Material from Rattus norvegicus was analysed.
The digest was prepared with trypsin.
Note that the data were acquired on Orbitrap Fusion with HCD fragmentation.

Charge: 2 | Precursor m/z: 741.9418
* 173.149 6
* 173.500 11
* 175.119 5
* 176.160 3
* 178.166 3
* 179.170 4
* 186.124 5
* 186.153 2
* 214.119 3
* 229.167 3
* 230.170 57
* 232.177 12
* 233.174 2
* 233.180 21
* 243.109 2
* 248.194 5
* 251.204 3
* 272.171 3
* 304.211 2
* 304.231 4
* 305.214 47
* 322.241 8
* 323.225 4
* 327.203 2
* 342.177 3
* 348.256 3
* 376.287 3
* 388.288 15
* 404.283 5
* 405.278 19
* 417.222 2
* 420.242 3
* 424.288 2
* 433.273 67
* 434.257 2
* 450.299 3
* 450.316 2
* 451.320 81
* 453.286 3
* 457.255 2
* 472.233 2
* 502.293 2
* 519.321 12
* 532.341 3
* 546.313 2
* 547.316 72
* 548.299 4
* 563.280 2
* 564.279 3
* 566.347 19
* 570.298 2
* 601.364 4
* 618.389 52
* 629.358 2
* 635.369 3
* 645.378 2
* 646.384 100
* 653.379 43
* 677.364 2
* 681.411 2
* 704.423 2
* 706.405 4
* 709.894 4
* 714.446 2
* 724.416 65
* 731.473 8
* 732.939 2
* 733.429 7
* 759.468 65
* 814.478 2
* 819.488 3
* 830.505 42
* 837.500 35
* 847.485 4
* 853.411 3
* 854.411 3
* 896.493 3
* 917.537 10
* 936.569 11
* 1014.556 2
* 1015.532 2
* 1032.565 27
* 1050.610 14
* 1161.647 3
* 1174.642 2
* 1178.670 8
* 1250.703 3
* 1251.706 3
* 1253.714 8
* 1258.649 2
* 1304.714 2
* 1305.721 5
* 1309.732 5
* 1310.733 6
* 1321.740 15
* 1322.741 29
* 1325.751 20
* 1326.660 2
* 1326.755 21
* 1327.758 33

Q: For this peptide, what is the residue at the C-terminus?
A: Lysine (K)

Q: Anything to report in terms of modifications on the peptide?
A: Affirmative: a TMTpro tag on the N-terminus and a TMTpro tag on K8.

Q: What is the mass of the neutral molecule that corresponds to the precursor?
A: M = (m/z − 1.00728) × 2 = 1481.869 Da.

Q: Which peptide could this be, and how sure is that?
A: [TMTpro]-QNVIASDK[TMTpro]
Confidence in the match: 99%
Runners-up: none found

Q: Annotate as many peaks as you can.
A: 186.12 -> internal-NV-CO; 214.12 -> internal-NV; 305.21 -> whole tag; 327.20 -> internal-NVI; 405.28 -> a1; 433.27 -> b1; 451.32 -> y1; 519.32 -> a2; 547.32 -> b2; 566.35 -> y2; 618.39 -> a3; 629.36 -> b3-NH3; 635.37 -> y3-H2O; 646.38 -> b3; 653.38 -> y3; 706.41 -> y4-H2O; 724.42 -> y4; 731.47 -> a4; 732.94 -> parent-H2O^2; 733.43 -> parent-NH3^2; 759.47 -> b4; 819.49 -> y5-H2O; 830.51 -> b5; 837.50 -> y5; 917.54 -> b6; 936.57 -> y6; 1014.56 -> b7-H2O; 1015.53 -> b7-NH3; 1032.57 -> b7; 1050.61 -> y7

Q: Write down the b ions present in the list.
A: b1, b2, b3, b4, b5, b6 and b7.

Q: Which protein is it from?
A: Zinc transporter ZIP9 (Slc39a9, Q3KR82), residues 79 to 86.

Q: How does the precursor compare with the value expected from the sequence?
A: Calculated m/z 741.9422 implies an error of -0.6 ppm.

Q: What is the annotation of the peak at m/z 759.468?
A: m/z 759.468 is identified as b4, representing the first 4 residues (QNVI), charge 1+.